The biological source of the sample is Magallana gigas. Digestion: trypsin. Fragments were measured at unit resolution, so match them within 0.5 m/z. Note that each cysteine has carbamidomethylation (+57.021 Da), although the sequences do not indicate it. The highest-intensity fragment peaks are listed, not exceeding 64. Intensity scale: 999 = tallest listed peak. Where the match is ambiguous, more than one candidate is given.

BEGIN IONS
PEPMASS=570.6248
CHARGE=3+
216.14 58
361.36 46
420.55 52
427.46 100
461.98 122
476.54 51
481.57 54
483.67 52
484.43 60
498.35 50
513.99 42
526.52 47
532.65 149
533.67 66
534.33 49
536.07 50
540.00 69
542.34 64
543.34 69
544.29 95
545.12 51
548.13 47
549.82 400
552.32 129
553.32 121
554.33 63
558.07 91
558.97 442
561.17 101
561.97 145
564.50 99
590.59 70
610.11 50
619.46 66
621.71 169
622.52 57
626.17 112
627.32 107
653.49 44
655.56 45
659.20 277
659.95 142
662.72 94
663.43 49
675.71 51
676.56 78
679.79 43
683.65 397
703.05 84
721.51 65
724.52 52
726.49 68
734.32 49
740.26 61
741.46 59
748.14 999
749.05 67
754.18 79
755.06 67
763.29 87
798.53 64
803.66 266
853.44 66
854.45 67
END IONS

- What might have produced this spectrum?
  NTEDAIQVLVEHWR - 99%

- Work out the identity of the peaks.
  498.35 -> y3 +HWR | 726.49 -> y5 +VE | 683.65 -> y11^2+ | 748.14 -> y12^2+ +E | 798.53 -> y13^2+ +T | 216.14 -> b2 +NT | 427.46 -> b8-H2O^2+ | 626.17 -> y10^2+ or b6-H2O

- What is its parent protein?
  Protein kinase domain-containing protein (A0A8W8LSF5), residues 44 to 57; the same sequence is also encoded elsewhere (other genes: 2).